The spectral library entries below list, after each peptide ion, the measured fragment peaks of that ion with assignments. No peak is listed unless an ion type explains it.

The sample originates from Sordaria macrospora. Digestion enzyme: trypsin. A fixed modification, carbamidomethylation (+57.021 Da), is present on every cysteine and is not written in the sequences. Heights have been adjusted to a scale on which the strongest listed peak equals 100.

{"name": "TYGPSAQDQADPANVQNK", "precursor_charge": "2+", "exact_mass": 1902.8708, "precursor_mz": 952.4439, "peaks": [[147.113,3,"y(1)+"],[155.081,2,"int GP"],[167.081,1,"int PS-H2O"],[185.092,1,"int PS"],[200.102,1,"int AQ"],[214.119,1,"int NV"],[224.103,4,"int GPS-H2O"],[237.123,14,"a(2)+"],[238.119,1,"int PSA-H2O"],[242.113,5,"int GPS"],[244.129,1,"y(2)-NH3+"],[256.130,2,"int PSA"],[261.156,13,"y(2)+"],[265.118,3,"b(2)+"],[283.140,4,"int PAN"],[313.152,2,"int GPSA"],[322.138,2,"b(3)+"],[371.204,9,"y(3)-H2O+"],[372.189,11,"y(3)-NH3+"],[382.208,3,"int PANV"],[384.188,4,"int PSAQ"],[389.214,14,"y(3)+"],[488.214,2,"b(5)-H2O+"],[488.281,10,"y(4)+"],[499.214,4,"int PSAQD"],[510.270,2,"int PANVQ"],[559.251,8,"b(6)-H2O+"],[577.258,3,"b(6)+"],[585.296,2,"y(5)-NH3+"],[602.323,10,"y(5)+"],[624.306,1,"int PANVQN"],[627.272,1,"int PSAQDQ"],[673.362,1,"y(6)+"],[687.305,4,"b(7)-H2O+"],[705.316,1,"b(7)+"],[753.390,8,"y(7)-NH3+"],[770.417,100,"y(7)+"],[791.880,7,"y(15)++"],[802.328,1,"b(8)-H2O+"],[811.870,1,"y(16)-NH3++"],[820.380,8,"y(16)++"],[885.444,19,"y(8)+"],[930.395,3,"b(9)-H2O+"],[943.431,2,"precursor-H2O++"],[948.391,2,"b(9)+"],[956.482,20,"y(9)+"],[1001.417,3,"b(10)-H2O+"],[1019.445,1,"b(10)+"],[1067.516,9,"y(10)-NH3+"],[1084.536,13,"y(10)+"],[1116.445,5,"b(11)-H2O+"],[1134.469,11,"b(11)+"],[1182.529,4,"y(11)-NH3+"],[1199.561,28,"y(11)+"],[1302.556,1,"b(13)+"],[1310.598,11,"y(12)-NH3+"],[1327.624,16,"y(12)+"],[1398.667,13,"y(13)+"],[1485.696,7,"y(14)+"],[1515.662,1,"b(15)+"],[1582.720,2,"y(15)+"],[1639.741,5,"y(16)+"]]}
Posterior probability: 99%